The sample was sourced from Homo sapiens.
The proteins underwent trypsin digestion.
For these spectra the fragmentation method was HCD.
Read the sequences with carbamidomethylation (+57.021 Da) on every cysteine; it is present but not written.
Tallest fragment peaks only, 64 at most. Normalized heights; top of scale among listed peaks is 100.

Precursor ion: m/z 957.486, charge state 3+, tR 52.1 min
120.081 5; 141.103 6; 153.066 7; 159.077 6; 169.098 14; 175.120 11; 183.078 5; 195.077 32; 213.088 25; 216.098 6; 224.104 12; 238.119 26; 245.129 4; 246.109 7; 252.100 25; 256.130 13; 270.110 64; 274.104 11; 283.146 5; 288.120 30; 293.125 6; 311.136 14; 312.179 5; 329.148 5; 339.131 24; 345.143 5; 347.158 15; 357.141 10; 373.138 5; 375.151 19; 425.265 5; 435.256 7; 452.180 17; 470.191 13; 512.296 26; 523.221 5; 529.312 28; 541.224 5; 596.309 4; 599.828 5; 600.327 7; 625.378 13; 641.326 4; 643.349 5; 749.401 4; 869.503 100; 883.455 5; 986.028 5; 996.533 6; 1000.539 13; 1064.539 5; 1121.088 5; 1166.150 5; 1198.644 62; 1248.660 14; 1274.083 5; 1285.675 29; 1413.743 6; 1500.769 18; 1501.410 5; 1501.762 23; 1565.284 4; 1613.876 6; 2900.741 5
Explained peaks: imm(F) (120.081), internal PA-CO (141.103), internal TG (159.077), internal PA (169.098), y1 (175.120), b2-H2O (213.088), internal SQ (216.098), internal SPA-H2O (238.119), internal PF (245.129), internal TGS (246.109), internal SPA (256.130), b3-H2O (270.110), b3 (288.120), y2 (312.179), a4 (347.158), b4-H2O (357.141), b4 (375.151), y3 (425.265), y7++ (435.256), y4 (512.296), y10++ (599.828), y10++ isotope (600.327), y5 (625.378), y11++ (643.349), y7 (869.503), y8 (1000.539), y19++ (1064.539), y20++ (1121.088), y10 (1198.644), y23++ (1248.660), y11 (1285.675), y12 (1413.743), y13 (1500.769), y13 isotope (1501.762), y14 (1613.876)
Suggested sequence: (+42.01)-STGSPASLASNLEISQSPTMPFLSLHR 99%
Formula: C124H200N34O42S; Monoisotopic mass: 2869.4280 Da; Backbone bonds with an ion: 16 of 26; Source protein: TIR domain-containing adapter molecule 1 (TICAM1, Q8IUC6); Residues: 196-222; Observed mass: 2869.436 Da; Order not fixed by the main ion series: S1-G3, P5-S7, A9-E13, P18-T19, P21-F22